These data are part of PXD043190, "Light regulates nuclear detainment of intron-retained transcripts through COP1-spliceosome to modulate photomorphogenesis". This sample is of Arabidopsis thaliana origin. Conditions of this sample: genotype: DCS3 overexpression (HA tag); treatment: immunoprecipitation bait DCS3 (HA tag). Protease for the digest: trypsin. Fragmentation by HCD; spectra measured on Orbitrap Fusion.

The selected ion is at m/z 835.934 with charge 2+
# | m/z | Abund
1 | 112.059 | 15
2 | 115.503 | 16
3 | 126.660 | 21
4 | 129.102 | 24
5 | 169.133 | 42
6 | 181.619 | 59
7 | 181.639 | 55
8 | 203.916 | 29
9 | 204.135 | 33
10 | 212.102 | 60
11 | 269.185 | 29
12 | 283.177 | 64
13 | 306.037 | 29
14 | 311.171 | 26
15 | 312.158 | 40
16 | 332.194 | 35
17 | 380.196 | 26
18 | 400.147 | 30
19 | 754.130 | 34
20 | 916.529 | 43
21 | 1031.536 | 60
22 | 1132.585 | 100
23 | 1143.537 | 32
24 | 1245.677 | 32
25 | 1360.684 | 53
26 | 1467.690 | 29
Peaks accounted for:
y2 +GK 204.135
y3 +Q 332.194
y9 1031.536
y10 +T 1132.585
y11 +L 1245.677
y12 +D 1360.684
b3 +GGP 212.102
b4 +V 311.171
y1-18 129.102
a4 283.177
PVD internal 312.158
Sequences that fit:
  GGPVDLTDDLDKLQGK (90%)
PTMs: none
Elemental formula: C71H119N19O27
Theoretical neutral mass: 1669.8523 Da
Matched intensity: 52%
Bond coverage: 7 of 15
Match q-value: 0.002
Observed mass: 1669.853 Da
Residues whose order the peaks leave open: G1-P3, D8-L13, G15-K16